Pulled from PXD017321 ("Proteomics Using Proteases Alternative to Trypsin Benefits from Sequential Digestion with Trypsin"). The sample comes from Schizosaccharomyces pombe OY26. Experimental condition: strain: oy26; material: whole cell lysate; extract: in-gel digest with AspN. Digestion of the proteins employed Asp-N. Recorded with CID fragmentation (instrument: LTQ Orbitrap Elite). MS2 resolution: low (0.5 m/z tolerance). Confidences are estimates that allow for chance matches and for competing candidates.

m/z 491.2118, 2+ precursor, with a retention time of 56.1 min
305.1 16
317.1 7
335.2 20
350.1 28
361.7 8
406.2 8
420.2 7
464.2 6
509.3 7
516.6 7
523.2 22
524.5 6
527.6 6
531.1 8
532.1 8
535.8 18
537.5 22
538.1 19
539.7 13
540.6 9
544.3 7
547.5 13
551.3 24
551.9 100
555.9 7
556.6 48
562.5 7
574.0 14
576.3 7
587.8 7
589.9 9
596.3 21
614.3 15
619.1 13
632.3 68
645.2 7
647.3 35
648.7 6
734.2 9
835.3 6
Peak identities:
| m/z | ion |
|---|---|
| 335.2 | y3 |
| 406.2 | y4 |
| 632.3 | y6 |
| 350.1 | b3 |
| 576.3 | b5 |
| 647.3 | b6 |
| 734.2 | b7 |
| 835.3 | b8 |
| 317.1 | y3-H2O |
| 614.3 | y6-H2O |
Interpretation: DAYPEASTQ
Chance of being right: 99%
Mass error: +0.3 ppm | Intensity explained: 31% | Cleavages seen: 5 of 8 | Protein: Fatty acid synthase subunit beta (fas1, Q9UUG0) | Protein positions: 987-995 | Organism: Schizosaccharomyces pombe | Measured neutral mass: 980.409 Da